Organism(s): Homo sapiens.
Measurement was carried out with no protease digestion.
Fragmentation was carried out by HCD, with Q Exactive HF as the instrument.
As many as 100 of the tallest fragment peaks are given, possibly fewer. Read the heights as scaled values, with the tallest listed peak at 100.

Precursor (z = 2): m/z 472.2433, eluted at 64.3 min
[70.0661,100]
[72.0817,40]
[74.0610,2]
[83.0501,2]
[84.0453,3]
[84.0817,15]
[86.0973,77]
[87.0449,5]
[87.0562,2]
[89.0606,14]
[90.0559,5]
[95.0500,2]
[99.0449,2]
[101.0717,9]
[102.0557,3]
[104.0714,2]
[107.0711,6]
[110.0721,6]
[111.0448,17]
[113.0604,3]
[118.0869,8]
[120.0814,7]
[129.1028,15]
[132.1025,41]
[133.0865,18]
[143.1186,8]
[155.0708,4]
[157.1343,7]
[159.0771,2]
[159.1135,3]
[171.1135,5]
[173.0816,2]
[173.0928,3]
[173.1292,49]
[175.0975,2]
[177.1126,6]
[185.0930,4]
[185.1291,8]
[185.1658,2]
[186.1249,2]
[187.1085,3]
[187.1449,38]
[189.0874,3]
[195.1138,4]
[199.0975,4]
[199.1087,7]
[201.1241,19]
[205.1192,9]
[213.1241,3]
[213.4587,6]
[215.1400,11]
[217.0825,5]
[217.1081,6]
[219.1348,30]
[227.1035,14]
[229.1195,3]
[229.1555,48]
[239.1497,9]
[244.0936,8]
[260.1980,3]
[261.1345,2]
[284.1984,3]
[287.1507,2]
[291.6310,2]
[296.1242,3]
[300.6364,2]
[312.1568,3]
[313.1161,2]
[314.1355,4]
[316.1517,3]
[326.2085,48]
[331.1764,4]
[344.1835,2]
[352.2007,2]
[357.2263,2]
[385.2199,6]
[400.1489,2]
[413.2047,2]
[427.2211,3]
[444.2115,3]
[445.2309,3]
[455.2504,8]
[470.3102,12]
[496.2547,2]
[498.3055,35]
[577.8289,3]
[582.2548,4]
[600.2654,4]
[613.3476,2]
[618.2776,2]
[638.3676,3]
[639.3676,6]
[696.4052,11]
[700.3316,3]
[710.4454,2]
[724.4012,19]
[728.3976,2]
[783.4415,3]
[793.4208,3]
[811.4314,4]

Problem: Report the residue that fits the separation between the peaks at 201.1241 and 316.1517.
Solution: The spacing comes out at 115.0276. That corresponds to aspartate (D), residue mass 115.0269.

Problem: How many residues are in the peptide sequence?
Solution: 9 residues long.

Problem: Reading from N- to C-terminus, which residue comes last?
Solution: L/I, leucine or isoleucine.

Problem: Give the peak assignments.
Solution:
70.0661: P immonium
86.0973: L/I immonium
173.1292: a2
326.2085: y3
229.1555: y2
132.1025: y1
201.1241: b2
101.0717: Q immonium
244.0936: DQ internal
600.2654: b6-H2O
195.1138: PP internal
185.0930: SP internal
229.1195: LD internal
84.0453: Q-NH3 immonium
316.1517: b3
444.2115: b4
618.2776: b6

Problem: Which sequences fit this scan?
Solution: SLDQSSPPL - 0.98

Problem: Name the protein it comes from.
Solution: Histone deacetylase 9 (HDAC9, Q9UKV0), residues 184 to 192.

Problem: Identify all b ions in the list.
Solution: b2, b3, b4 and b6.